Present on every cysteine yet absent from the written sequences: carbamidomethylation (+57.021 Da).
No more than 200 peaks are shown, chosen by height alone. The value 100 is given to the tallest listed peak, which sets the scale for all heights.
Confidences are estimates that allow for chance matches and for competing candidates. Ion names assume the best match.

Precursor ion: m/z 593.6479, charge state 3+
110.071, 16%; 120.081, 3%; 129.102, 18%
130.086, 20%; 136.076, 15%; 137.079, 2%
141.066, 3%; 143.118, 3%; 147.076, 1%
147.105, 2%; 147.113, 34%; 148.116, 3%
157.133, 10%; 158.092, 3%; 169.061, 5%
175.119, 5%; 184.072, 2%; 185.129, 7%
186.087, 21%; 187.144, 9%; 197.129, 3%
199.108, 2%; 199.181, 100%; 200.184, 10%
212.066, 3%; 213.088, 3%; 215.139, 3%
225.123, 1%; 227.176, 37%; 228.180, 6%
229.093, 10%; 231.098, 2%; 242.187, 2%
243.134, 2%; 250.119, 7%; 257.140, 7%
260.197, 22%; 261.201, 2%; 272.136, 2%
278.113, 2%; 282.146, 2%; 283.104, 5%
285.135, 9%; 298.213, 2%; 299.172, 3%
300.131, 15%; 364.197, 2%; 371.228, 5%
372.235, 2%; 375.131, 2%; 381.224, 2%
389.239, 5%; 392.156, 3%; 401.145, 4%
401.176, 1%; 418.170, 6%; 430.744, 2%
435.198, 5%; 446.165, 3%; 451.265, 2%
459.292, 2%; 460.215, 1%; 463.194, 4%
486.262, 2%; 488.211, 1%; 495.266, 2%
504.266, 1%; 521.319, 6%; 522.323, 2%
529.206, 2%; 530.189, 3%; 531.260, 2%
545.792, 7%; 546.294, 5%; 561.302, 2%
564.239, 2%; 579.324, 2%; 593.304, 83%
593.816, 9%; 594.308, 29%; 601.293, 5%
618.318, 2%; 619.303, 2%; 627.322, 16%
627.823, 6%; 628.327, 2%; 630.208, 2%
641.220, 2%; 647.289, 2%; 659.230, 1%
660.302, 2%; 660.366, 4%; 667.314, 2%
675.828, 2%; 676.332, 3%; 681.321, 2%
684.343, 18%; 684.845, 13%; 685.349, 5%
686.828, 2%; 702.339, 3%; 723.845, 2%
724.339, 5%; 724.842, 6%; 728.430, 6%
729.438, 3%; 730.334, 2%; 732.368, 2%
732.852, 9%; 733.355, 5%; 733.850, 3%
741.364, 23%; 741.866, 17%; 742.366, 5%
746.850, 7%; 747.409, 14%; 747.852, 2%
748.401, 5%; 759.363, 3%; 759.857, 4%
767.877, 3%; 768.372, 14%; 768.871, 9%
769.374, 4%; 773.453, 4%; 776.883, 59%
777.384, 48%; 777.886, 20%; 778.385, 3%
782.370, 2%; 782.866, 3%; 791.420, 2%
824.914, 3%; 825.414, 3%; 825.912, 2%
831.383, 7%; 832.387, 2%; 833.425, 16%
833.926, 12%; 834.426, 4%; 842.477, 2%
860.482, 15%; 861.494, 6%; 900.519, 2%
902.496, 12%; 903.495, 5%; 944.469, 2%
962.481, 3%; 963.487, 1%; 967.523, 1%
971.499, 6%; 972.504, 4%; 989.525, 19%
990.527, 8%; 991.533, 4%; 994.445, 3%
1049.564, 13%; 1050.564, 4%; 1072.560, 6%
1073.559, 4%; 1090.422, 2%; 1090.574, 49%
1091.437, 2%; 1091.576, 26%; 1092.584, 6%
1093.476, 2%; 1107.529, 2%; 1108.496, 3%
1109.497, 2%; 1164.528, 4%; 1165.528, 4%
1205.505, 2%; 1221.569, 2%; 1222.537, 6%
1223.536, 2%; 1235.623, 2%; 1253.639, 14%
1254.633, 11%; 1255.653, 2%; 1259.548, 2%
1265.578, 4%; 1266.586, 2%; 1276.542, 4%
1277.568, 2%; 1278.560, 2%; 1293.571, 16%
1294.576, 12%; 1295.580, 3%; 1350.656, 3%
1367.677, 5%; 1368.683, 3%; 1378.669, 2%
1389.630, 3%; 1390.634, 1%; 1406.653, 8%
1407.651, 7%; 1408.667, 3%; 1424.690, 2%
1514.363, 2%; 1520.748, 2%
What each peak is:
- y(1) +K, 147.113
- y(2) +I, 260.197
- y(3) +E, 389.239
- y(4) +D, 504.266
- y(5) +R, 660.366
- y(7) +LS, 860.482
- y(7)^2, 430.744
- y(8) +E, 989.525
- y(8)^2, 495.266
- y(9) +T, 1090.574
- y(9)^2, 545.792
- y(10) +Y, 1253.639
- y(10)^2, 627.322
- y(11) +N, 1367.677
- y(11)^2, 684.343
- y(12)^2 +N, 741.364
- y(13)^2 +A, 776.883
- y(14)^2 +L, 833.425
- b(2) +LL, 227.176
- b(3) +A, 298.213
- y(1)-H2O, 129.102
- y(1)-NH3, 130.086
- y(2)-H2O, 242.187
- y(3)-H2O, 371.228
- y(7)-H2O, 842.477
- y(9)-H2O, 1072.560
- y(10)-H2O, 1235.623
- y(10)-H2O^2, 618.318
- y(11)-NH3, 1350.656
- y(11)-NH3^2, 675.828
- y(12)-NH3^2, 732.852
- y(13)-H2O^2, 767.877
- y(13)-NH3^2, 768.372
- y(14)-NH3^2, 824.914
- a(2), 199.181
- internal LA-CO, 157.133
- internal AN-CO, 158.092
- internal LA, 185.129
- internal AN, 186.087
- internal TE-H2O, 213.088
- internal EL-CO, 215.139
- internal EL-H2O, 225.123
- internal NN, 229.093
- internal TE, 231.098
- internal EL, 243.134
- internal NY-CO, 250.119
- internal RD, 272.136
- internal NY, 278.113
- internal LAN, 299.172
- internal ANN, 300.131
- internal NNY, 392.156
- internal RDE, 401.176
- internal ANNY, 463.194
- internal SRDE, 488.211
- Imm-Y, 136.076
- Imm-Y isotope, 137.079
- y(1) isotope, 148.116
- a(2) isotope, 200.184
- b(2) isotope, 228.180
- y(2) isotope, 261.201
- y(3)-H2O isotope, 372.235
- y(9)^2 isotope, 546.294
- y(10)^2 isotope, 627.823
- y(10)^2 2nd isotope, 628.327
- y(11)-NH3^2 isotope, 676.332
- y(11)^2 isotope, 684.845
- y(11)^2 2nd isotope, 685.349
- y(12)-NH3^2 isotope, 733.355
- y(12)-NH3^2 2nd isotope, 733.850
- y(12)^2 isotope, 741.866
- y(12)^2 2nd isotope, 742.366
- y(13)-NH3^2 isotope, 768.871
- y(13)-NH3^2 2nd isotope, 769.374
- y(13)^2 isotope, 777.384
- y(13)^2 2nd isotope, 777.886
- y(13)^2 3rd isotope, 778.385
- y(14)-NH3^2 isotope, 825.414
- y(14)-NH3^2 2nd isotope, 825.912
- y(14)^2 isotope, 833.926
- y(14)^2 2nd isotope, 834.426
- y(8) isotope, 990.527
- y(8) 2nd isotope, 991.533
- y(9)-H2O isotope, 1073.559
- y(9) isotope, 1091.576
- y(9) 2nd isotope, 1092.584
- y(10) isotope, 1254.633
- y(11) isotope, 1368.683
Proposed peptide: LLANNYTELSRDEIK (99%)
Mods: none; Share of listed intensity explained: 63%; Observed mass: 1777.922 Da
Likely also present: HFEVLSEVAR [z=2] - y(1) 175.119, b(2) 285.135, y(5) 561.302, y(7) 773.453, y(8) 902.496, y(9) 1049.564

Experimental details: Proteolysis was carried out with trypsin. The mass spectrometer used was Orbitrap Exploris 480, with HCD as the fragmentation method.